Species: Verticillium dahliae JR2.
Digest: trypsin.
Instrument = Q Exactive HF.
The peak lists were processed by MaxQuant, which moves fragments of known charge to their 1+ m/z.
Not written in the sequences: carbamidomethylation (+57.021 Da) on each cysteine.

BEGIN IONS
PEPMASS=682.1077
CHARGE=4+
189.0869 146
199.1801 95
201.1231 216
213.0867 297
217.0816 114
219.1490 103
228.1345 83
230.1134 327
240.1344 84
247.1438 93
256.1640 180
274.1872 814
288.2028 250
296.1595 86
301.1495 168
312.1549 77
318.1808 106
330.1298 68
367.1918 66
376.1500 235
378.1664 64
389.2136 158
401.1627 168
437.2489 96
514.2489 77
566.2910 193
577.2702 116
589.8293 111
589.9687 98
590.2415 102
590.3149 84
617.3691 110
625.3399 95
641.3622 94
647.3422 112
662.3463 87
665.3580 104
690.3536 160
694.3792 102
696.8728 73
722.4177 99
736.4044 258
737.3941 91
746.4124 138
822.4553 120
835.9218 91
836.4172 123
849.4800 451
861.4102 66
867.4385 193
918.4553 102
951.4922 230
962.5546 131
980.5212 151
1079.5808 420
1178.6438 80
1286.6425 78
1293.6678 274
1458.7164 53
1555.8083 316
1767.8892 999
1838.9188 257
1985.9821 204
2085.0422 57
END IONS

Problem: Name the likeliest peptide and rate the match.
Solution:
  GVTQALAVFAPDYVDVKEQKEYVR	almost certain

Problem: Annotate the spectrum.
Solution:
m/z 201.1231: int. VT
m/z 213.0867: int. PD
m/z 219.1490: int. VF-CO
m/z 230.1134: int. TQ
m/z 240.1344: b3-H2O
m/z 247.1438: int. VF
m/z 256.1640: int. ALA
m/z 274.1872: y2
m/z 301.1495: int. TQA
m/z 318.1808: int. AVF
m/z 376.1500: int. PDY
m/z 378.1664: int. DYV
m/z 437.2489: y3
m/z 566.2910: y4
m/z 589.8293: y9++
m/z 589.9687: y14+++
m/z 590.2415: int. PDYVD
m/z 641.3622: b7
m/z 647.3422: y10++
m/z 694.3792: y5
m/z 696.8728: y11++
m/z 722.4177: b8-H2O
m/z 822.4553: y6
m/z 835.9218: y13++
m/z 836.4172: y13++ M+1
m/z 951.4922: y7
m/z 1079.5808: y8
m/z 1178.6438: y9
m/z 1293.6678: y10
m/z 1555.8083: y12
m/z 1767.8892: y14
m/z 1838.9188: y15
m/z 1985.9821: y16
m/z 2085.0422: y17